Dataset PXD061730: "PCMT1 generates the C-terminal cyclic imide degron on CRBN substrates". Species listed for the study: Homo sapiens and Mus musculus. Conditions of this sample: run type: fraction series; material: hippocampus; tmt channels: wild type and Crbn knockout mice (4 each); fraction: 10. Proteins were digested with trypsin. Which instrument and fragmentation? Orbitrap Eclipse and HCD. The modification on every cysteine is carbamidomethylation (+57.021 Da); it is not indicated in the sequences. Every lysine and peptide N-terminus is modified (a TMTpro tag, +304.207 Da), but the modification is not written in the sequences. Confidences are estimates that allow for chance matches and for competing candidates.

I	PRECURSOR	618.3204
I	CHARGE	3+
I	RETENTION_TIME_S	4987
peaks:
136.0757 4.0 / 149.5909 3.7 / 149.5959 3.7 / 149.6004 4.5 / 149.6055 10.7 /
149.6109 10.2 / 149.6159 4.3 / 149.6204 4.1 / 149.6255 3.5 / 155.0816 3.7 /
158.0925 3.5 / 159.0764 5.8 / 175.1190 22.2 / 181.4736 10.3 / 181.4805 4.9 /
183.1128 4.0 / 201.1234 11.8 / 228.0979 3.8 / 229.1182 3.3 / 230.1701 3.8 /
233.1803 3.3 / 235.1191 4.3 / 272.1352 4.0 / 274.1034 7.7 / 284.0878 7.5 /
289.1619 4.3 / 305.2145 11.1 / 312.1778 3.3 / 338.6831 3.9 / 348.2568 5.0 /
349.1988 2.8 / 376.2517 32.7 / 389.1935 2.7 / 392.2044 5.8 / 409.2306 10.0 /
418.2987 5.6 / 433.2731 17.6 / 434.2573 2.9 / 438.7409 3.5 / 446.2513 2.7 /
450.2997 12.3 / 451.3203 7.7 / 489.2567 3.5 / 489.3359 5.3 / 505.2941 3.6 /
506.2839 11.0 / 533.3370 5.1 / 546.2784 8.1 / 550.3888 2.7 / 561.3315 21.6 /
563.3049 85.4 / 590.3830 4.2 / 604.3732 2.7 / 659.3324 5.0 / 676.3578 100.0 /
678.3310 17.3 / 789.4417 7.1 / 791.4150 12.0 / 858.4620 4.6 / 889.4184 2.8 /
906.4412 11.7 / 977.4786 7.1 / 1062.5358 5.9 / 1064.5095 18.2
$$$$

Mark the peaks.
676.3578 b4
563.3049 y5
376.2517 b1
175.1190 y1
561.3315 b3
1064.5095 y10
433.2731 b2
678.3310 y6
791.4150 y7
201.1234 int. IS
906.4412 y8
305.2145 whole tag
506.2839 y4
409.2306 y3
546.2784 y5-17
274.1034 int. SAD
789.4417 b5
977.4786 y9
1062.5358 b8
392.2044 y3-17
159.0764 int. SA
533.3370 a3
348.2568 a1
659.3324 b4-17
858.4620 b6-18
235.1191 int. PH
183.1128 int. IS-18
155.0816 int. GP
158.0925 y1-17
489.2567 y4-17
312.1778 y2
229.1182 int. DI
889.4184 y8-17
389.1935 int. GPPH

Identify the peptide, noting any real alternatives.
AGQDISADLDGPPHR
Certainty: 0.99

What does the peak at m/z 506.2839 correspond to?
Ion: y4. m/z: 506.2839. Corresponds to the last 4 residues (PPHR), charge 1+.

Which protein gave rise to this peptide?
Fatty acid 2-hydroxylase (FA2H, Q7L5A8, Homo sapiens), residues 54 to 68 (other genes whose proteins hold it: 1).

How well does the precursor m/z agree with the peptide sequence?
The error is -0.3 ppm, given a calculated m/z of 618.3206.

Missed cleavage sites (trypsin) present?
None were missed.